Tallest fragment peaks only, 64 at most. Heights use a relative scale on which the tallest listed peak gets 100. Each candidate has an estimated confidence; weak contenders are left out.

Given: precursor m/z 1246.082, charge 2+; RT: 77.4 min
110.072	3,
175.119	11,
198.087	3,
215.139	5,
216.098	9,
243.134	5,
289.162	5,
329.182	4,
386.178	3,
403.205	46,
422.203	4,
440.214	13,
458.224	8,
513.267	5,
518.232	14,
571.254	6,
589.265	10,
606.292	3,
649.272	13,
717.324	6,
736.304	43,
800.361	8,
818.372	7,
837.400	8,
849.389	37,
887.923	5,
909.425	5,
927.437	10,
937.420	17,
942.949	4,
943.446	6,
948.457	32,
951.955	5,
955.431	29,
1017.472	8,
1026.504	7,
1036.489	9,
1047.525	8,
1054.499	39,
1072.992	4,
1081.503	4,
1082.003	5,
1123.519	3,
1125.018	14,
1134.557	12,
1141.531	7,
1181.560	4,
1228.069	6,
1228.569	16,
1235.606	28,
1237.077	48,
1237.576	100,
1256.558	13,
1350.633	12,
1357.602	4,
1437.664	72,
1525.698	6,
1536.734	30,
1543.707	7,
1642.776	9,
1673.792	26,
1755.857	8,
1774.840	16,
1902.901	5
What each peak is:
110.072: imm(H)
175.119: y1+
198.087: internal SQ-H2O
215.139: a2+
216.098: internal SQ
243.134: b2+
289.162: y2+
329.182: internal LSQ
386.178: y3-NH3+
403.205: y3+
440.214: b4-H2O+
458.224: b4+
518.232: y4+
571.254: b5-H2O+
589.265: b5+
649.272: y5+
717.324: b6+
736.304: y6+
800.361: b7-H2O+
818.372: b7+
837.400: y15++
849.389: y7+
887.923: y16++
927.437: a8+
937.420: b8-H2O+
942.949: y17-H2O++
943.446: y17-NH3++
948.457: y8+
951.955: y17++
955.431: b8+
1017.472: y18++
1026.504: a9+
1036.489: b9-H2O+
1047.525: y9+
1054.499: b9+
1072.992: y19-NH3++
1081.503: y19++
1082.003: y19++ M+1
1123.519: b10-H2O+
1125.018: y20++
1134.557: y10+
1141.531: b10+
1181.560: y21++
1228.569: a11+
1235.606: y11+
1237.077: parent-H2O++
1237.576: parent-NH3++
1256.558: b11+
1350.633: y12+
1357.602: b12+
1437.664: y13+
1525.698: b14-H2O+
1536.734: y14+
1543.707: b14+
1642.776: b15+
1673.792: y15+
1755.857: b16+
1774.840: y16+
1902.901: y17+
Candidate: ELSQMQTHVSDTSVVLSMDNNR
Conf.: firm
Mods: none; Chemical formula: C100H167N31O39S2; Calculated mass: 2490.1479 Da; Cleavages seen: 21 of 21; Neutral mass: 2490.149 Da

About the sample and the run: The origin of the sample is Homo sapiens. Experimental condition: material: saliva; clinical group: healthy; fraction: 1. Fragmentation = HCD.